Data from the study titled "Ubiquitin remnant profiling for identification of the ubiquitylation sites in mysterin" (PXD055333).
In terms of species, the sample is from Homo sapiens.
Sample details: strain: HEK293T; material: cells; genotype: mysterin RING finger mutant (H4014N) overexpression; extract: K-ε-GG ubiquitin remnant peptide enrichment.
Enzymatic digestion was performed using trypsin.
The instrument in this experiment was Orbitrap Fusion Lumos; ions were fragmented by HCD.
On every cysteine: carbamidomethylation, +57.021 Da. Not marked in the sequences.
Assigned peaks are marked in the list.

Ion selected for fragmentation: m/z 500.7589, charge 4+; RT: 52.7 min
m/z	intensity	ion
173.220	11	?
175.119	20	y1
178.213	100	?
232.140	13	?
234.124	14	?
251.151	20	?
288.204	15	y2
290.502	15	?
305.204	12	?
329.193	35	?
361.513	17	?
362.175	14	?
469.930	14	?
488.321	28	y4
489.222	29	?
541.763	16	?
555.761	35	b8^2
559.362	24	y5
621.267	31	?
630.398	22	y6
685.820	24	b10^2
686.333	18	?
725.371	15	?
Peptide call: HGK[GG]REDCLPYAATVLR [90%]
Modifications: a diglycine remnant of ubiquitin on K3
Error: +0.4 ppm
Intensity explained: 31%
Backbone bonds with an ion: 6 of 15
Protein's organism: Homo sapiens
Residues the ladder does not order: H1-L8, P9-Y10, T13-V14